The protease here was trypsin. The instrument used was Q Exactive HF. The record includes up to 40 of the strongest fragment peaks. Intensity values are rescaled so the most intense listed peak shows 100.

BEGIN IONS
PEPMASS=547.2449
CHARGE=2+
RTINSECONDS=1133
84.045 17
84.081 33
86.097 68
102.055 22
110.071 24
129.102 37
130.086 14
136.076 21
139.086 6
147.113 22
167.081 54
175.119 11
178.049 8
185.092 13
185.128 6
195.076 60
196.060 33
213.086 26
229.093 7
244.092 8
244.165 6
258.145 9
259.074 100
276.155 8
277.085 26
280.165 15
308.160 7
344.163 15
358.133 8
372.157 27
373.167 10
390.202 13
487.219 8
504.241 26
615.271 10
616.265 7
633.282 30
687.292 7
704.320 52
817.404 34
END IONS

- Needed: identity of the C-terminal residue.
  Lysine (K).

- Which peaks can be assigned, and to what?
  147.113 = y1 +K, 276.155 = y2 +E, 390.202 = y3 +N, 504.241 = y4 +N, 633.282 = y5 +E, 704.320 = y6 +A, 817.404 = y7 +L, 277.085 = b2 +EM[Oxidation], 129.102 = y1-H2O, 130.086 = y1-NH3, 258.145 = y2-H2O, 373.167 = y3-NH3, 487.219 = y4-NH3, 615.271 = y5-H2O, 687.292 = y6-NH3, 213.086 = b2-CH4SO, 259.074 = b2-H2O, 372.157 = b3-H2O, 102.055 = a1, 185.128 = int. LA, 229.093 = int. NN, 244.092 = int. EN, 358.133 = int. ENN, 84.045 = Imm-E-H2O, 84.081 = Imm-K-NH3, 86.097 = Imm-L/I

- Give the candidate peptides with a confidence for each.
  EM[Oxidation]LAENNEK
Match probability: 99%